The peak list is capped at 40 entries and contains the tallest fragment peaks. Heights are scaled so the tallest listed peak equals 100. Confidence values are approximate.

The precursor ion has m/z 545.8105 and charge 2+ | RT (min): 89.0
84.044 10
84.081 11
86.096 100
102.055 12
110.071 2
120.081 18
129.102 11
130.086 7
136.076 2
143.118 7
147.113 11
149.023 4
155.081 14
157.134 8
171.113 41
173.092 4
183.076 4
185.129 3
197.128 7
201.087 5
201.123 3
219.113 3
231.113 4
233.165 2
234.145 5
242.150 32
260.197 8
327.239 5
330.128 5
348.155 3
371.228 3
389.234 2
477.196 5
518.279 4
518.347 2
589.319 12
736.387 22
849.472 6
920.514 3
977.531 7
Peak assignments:
mz,ion
147.113,y1
260.197,y2
518.279,y4
589.319,y5
736.387,y6
849.472,y7
920.514,y8
977.531,y9
171.113,b2
242.150,b3
129.102,y1-H2O
130.086,y1-NH3
371.228,y3-H2O
143.118,a2
157.134,int(AL-CO)
173.092,int(AE-CO)
183.076,int(AE-H2O)
185.129,int(AL)
201.087,int(AE)
219.113,int(FA)
330.128,int(AEE)
348.155,int(FAE)
477.196,int(FAEE)
84.044,imm E-H2O
84.081,imm K-NH3
86.096,imm L/I
102.055,imm E
120.081,imm F
Candidates:
* LGALFAEELK | almost certain, 99%
Modifications: none; Formula: C51H83N11O15; Explained intensity: 87%; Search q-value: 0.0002; Protein match: Large ribosomal subunit protein uL18 (rplR, P56043); Observed mass: 1089.606 Da

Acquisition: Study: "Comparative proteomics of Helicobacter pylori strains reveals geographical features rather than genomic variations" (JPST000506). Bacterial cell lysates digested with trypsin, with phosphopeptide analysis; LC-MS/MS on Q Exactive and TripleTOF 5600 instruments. Sample conditions: organism: Helicobacter pylori. The sample was digested using trypsin.